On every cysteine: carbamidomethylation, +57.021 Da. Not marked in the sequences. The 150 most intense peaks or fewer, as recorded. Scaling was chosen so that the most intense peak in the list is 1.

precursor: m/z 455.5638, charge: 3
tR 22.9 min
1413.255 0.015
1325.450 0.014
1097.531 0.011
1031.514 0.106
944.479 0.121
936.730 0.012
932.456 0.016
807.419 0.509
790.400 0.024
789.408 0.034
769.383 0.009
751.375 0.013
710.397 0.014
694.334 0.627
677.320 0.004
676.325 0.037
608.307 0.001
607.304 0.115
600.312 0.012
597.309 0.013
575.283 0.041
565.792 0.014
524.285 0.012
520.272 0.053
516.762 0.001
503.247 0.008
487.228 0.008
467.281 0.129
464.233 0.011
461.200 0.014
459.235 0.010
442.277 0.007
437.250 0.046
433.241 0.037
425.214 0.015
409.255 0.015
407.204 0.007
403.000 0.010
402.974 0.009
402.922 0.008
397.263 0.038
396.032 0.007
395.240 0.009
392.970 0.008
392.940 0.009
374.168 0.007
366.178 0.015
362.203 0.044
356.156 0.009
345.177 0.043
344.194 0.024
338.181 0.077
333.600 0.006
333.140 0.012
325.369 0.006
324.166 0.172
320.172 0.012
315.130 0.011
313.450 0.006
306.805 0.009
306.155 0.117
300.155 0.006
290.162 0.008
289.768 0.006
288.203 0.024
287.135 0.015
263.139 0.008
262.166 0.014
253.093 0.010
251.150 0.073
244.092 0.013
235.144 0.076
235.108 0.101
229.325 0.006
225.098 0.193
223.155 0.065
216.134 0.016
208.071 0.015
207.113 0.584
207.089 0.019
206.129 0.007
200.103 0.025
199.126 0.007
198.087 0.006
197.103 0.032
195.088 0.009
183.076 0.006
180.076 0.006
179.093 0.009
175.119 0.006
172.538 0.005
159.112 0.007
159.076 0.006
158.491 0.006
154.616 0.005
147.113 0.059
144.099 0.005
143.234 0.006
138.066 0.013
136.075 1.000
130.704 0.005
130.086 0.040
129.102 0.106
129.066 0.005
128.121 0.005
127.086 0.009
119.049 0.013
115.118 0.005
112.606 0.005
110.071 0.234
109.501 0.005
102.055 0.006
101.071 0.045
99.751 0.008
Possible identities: {"AYVSHLSSSAQSK": "99%"}
Elemental formula: C58H93N17O21; Theoretical neutral mass: 1363.6732 Da; Precursor error: -2.7 ppm; Intensity explained: 86%; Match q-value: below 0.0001; Protein: Putative elongation factor-1 beta,delta (A0A3Q0KBP0); Location: 23-35; Organism: Schistosoma mansoni; Precursor neutral mass: 1363.670 Da
Marked peaks: 136.075 [Y immonium], 694.334 [y7], 207.113 [a2], 807.419 [y8], 110.071 [H immonium], 225.098 [int. SH], 324.166 [int. VSH], 944.479 [y9], 306.155 [int. VSH-H2O], 607.304 [y6], 129.102 [y1-H2O], 1031.514 [y10], 235.108 [b2], 338.181 [int. SHL], 235.144 [int. YV-CO], 251.150 [int. HL], 223.155 [int. HL-CO], 147.113 [y1], 520.272 [y5], 437.250 [int. VSHL], 101.071 [Q immonium], 362.203 [y3], 345.177 [y3-NH3], 130.086 [y1-NH3], 676.325 [y7-H2O], 433.241 [y4], 789.408 [y8-H2O], 197.103 [int. SH-CO], 200.103 [int. AQ], 344.194 [y3-H2O], 790.400 [y8-NH3], 207.089 [int. SH-H2O], 216.134 [y2-H2O], 425.214 [int. SHLS], 287.135 [int. SAQ], 565.792 [y11^2+], 333.140 [int. SSSA], 320.172 [int. SHL-H2O], 464.233 [y9-NH3^2+], 487.228 [int. YVSH], 263.139 [int. YV], 503.247 [y5-NH3], 374.168 [int. SSAQ], 159.076 [int. SA], 608.307 [y6 isotope]

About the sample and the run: Taxon: Schistosoma mansoni. Sample details: material: esophageal fragment of adult worm; time: adult, 45 days after mouse infection. The proteins were cleaved with trypsin. The measurements were made on Q Exactive HF.